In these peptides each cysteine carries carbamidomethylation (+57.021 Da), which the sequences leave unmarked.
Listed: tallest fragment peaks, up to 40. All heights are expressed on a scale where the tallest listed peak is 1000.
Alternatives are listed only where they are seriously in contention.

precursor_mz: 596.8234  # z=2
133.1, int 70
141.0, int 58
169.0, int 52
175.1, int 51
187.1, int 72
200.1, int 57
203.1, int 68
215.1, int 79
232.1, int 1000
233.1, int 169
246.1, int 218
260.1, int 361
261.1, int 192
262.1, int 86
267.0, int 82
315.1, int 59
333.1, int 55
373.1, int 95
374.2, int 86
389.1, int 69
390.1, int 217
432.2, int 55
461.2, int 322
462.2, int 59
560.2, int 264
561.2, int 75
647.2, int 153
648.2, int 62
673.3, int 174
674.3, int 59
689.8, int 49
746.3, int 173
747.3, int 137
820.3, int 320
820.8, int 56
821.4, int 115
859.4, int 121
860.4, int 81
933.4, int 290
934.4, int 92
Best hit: CVIFLVAGADK (high)
Calculated mass: 1191.6322 Da
Mass error: +0.1 ppm
Bond coverage: 7 of 10
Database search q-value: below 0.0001
Protein match: 6-phosphogluconolactonase (pgl, Q118T7)
Protein positions: 188-198
Fragment annotation: 133.1 (a1) | 232.1 (a2) | 260.1 (b2) | 315.1 (y3-H2O) | 333.1 (y3) | 373.1 (b3) | 390.1 (y4) | 461.2 (y5) | 462.2 (y5 13C) | 560.2 (y6) | 561.2 (y6 13C) | 673.3 (y7) | 674.3 (y7 13C) | 820.3 (y8) | 933.4 (y9) | 934.4 (y9 13C)

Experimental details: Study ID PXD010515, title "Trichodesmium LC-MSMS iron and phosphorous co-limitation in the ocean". Sample organism: Trichodesmium erythraeum IMS101. The protease here was trypsin. The mass spectrometer used for acquisition was Orbitrap Fusion. Expect fragment mass errors of up to 0.5 m/z.